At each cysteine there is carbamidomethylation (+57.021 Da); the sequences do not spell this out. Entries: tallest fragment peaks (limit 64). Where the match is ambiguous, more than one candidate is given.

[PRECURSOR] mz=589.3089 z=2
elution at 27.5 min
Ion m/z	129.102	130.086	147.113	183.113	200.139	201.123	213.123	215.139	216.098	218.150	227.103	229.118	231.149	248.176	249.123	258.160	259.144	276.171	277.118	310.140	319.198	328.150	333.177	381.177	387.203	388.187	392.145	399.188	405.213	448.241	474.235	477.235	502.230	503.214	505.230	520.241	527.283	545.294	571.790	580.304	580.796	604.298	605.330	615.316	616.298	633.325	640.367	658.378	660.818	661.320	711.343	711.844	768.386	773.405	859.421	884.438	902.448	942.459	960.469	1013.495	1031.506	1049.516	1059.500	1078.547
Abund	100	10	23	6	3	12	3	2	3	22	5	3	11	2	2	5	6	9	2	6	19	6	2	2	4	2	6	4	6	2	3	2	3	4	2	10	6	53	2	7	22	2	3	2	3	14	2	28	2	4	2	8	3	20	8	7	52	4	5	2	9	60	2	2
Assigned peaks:
  129.102 y1-H2O
  130.086 y1-NH3
  147.113 y1
  200.139 y2-H2O
  201.123 y2-NH3
  218.150 y2
  227.103 internal-PE
  229.118 internal-DL
  248.176 a2
  249.123 internal-FE-CO
  258.160 b2-H2O
  259.144 b2-NH3
  276.171 b2
  277.118 internal-FE
  310.140 internal-PET-H2O
  319.198 y3
  328.150 internal-PET
  387.203 y7++
  388.187 b3-NH3
  392.145 internal-FED
  399.188 internal-PETA
  405.213 b3
  448.241 y4
  502.230 b4-H2O
  503.214 b4-NH3
  505.230 internal-FEDL
  520.241 b4
  527.283 y5-H2O
  545.294 y5
  580.304 parent-H2O++
  580.796 parent-NH3++
  605.330 a5
  615.316 b5-H2O
  616.298 b5-NH3
  633.325 b5
  640.367 y6-H2O
  658.378 y6
  773.405 y7
  859.421 b7
  884.438 y8-H2O
  902.448 y8
  942.459 b8-H2O
  960.469 b8
  1013.495 b9-H2O
  1031.506 b9
  1049.516 y9
Putative peptide: KFEDLPETAK (confident, 99%)
Mass error: +0.5 ppm
Explained intensity: 91%
From protein: Adenylosuccinate synthetase (purA, A0AA86AP15)
Location: 377-386
Species: Sulfurospirillum multivorans
Precursor neutral mass: 1176.603 Da

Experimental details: Species in the dataset: Sulfurospirillum multivorans and Sulfurospirillum cavolei NBRC 109482. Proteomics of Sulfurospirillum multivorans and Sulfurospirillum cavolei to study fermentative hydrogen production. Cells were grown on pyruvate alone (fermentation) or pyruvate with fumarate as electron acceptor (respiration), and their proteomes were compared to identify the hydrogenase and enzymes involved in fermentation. Recorded for this sample: material: cells; extract: crude extract, short SDS gel cleanup. The digesting enzyme was trypsin. Instrument = Orbitrap Fusion; fragmentation = HCD.